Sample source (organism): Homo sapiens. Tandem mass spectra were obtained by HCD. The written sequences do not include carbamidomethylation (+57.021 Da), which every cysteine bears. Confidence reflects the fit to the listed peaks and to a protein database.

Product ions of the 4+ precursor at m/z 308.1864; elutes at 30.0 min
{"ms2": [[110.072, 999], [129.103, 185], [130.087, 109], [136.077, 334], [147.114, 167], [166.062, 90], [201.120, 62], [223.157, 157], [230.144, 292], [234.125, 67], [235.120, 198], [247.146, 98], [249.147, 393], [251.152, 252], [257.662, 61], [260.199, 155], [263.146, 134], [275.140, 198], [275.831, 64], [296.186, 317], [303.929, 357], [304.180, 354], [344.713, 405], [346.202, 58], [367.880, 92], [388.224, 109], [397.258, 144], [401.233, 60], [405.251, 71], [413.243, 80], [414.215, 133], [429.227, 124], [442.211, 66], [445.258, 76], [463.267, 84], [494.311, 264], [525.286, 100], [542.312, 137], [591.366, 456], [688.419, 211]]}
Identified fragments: 147.114 -> y1 | 260.199 -> y2 | 397.258 -> y3 | 494.311 -> y4 | 591.366 -> y5 | 296.186 -> y5^2 | 688.419 -> y6 | 344.713 -> y6^2 | 230.144 -> y6^3 | 413.243 -> y7^2 | 275.831 -> y7^3 | 367.880 -> y9^3 | 405.251 -> b3 | 542.312 -> b4 | 129.103 -> y1-18 | 130.087 -> y1-17 | 275.140 -> b2-17 | 388.224 -> b3-17 | 525.286 -> b4-17 | 263.146 -> b4-17^2 | 303.929 -> precursor-17^4 | 223.157 -> internal LH-28 | 235.120 -> internal HP | 251.152 -> internal LH | 414.215 -> internal YLH | 429.227 -> internal HPPP | 445.258 -> internal LHPP | 110.072 -> immonium H | 136.077 -> immonium Y | 304.180 -> precursor-17^4+i
Suggested sequence: KYLHPPPHLK (0.99)
Modified residues: none; Calculated monoisotopic mass: 1228.7081 Da; Intensity explained: 87%; Precursor neutral mass: 1228.716 Da